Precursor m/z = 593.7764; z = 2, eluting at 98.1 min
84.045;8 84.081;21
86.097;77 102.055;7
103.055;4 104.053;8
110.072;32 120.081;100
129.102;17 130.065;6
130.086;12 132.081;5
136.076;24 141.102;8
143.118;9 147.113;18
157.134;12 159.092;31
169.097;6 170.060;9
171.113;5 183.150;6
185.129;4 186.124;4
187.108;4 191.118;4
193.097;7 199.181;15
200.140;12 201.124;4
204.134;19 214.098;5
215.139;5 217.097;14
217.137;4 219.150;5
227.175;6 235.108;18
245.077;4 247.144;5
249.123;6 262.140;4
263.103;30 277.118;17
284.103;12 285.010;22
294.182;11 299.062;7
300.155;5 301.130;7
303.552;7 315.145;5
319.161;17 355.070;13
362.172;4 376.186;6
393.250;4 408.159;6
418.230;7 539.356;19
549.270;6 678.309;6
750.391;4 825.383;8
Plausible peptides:
1. FDVFEMVDGK, secure, 99%
PTMs: none
Molecular formula: C54H79N11O17S
Error: +0.5 ppm
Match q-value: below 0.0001
Protein's organism: Staphylococcus aureus
Neutral mass: 1185.538 Da
Peak assignments: 120.081 immonium F, 263.103 b2, 84.081 immonium K-NH3, 204.134 y2, 235.108 a2, 147.113 y1, 319.161 y3, 129.102 y1-H2O, 130.086 y1-NH3, 825.383 y7, 104.053 immonium M, 84.045 immonium E-H2O, 418.230 y4, 102.055 immonium E, 376.186 internal VFE, 408.159 internal FEM, 549.270 y5, 678.309 y6, 186.124 y2-H2O, 187.108 y2-NH3, 362.172 b3

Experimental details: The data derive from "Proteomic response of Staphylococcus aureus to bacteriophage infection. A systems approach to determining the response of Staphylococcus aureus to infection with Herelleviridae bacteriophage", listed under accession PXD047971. Sample species: Staphylococcus aureus. Conditions of this sample: strain: SA191REV (sequence type 239); material: cells; medium: LB. enzyme=trypsin. MS used: Q Exactive HF.